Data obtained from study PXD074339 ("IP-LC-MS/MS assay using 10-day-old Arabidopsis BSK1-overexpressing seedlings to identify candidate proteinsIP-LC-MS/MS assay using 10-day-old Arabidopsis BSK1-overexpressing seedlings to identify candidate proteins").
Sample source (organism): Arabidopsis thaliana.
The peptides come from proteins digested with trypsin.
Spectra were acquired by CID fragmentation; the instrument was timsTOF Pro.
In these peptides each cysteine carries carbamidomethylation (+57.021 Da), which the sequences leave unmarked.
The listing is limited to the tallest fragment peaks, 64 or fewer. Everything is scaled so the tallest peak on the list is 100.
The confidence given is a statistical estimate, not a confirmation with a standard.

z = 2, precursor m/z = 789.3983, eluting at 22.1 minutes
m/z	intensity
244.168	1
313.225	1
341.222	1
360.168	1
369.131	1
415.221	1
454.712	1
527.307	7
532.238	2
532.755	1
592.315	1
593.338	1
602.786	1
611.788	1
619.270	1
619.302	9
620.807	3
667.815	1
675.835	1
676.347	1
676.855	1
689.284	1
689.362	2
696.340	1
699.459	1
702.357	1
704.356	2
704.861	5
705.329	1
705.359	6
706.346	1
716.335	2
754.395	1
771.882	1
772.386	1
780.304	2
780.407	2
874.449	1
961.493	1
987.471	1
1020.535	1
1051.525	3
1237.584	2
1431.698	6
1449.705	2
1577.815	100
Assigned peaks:
  313.225 a4
  341.222 b4
  527.307 b5
  619.302 y10²⁺
  675.835 y11²⁺
  704.356 y12²⁺
  706.346 y6
  716.335 b13²⁺
  780.407 p-H2O²⁺
  987.471 b9
  1237.584 y10
  1431.698 b13
What it could be:
1) AVGIWGCKDCGKVK: confident, 99%
Mods: only the fixed ones; Formula: C68H112N20O19S2; Mass error: -2.1 ppm; Bond coverage: 7 of 13; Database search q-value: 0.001; Taxon: Arabidopsis thaliana; Neutral mass: 1576.782 Da